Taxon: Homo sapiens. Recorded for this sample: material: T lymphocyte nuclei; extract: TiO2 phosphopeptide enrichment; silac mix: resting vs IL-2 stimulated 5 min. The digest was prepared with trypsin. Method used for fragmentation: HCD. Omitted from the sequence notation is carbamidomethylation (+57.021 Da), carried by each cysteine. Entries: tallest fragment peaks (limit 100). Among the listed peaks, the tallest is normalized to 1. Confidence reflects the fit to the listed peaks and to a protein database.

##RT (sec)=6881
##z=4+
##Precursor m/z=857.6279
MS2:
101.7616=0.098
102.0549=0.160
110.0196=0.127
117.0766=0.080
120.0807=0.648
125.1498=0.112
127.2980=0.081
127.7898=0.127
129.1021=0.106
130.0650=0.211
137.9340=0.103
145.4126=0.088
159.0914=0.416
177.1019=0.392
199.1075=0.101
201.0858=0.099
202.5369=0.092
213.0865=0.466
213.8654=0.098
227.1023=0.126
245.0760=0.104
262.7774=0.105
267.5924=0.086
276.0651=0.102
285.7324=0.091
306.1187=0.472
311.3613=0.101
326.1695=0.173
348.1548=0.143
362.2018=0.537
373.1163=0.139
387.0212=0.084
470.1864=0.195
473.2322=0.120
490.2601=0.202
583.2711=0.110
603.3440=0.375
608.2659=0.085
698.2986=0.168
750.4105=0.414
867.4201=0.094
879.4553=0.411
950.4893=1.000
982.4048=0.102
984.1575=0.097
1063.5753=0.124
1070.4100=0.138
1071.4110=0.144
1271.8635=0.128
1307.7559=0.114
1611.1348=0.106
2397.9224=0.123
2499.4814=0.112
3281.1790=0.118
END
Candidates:
1. GFSDEDNTWEPEENLDCPDLIAEFLQSQK via the M+1 peak [more likely than not]
2. GFSDEDN(deam)TWEPEENLDCPDLIAEFLQSQK [less likely]
3. GFSDEDNTWEPEEN(deam)LDCPDLIAEFLQSQK [less likely]
Protein: Chromobox protein homolog 1 (CBX1, P83916); Location: 44-72; Protein's organism: Homo sapiens
Annotation, taking the likeliest candidate: Imm-E (102.0549) | Imm-F (120.0807) | y(1)-H2O (129.1021) | Imm-W (159.0914) | a(2) (177.1019) | internal EP-CO (199.1075) | internal AE (201.0858) | internal PD (213.0865) | internal EP (227.1023) | internal DE (245.0760) | internal DC (276.0651) | internal PDL (326.1695) | internal AEF (348.1548) | y(3) (362.2018) | internal DCP (373.1163) | internal PEEN (470.1864) | y(4)-NH3 (473.2322) | y(4) (490.2601) | internal PEENL (583.2711) | y(5) (603.3440) | internal PEENLD (698.2986) | y(6) (750.4105) | y(7) (879.4553) | y(8) (950.4893) | y(9) (1063.5753)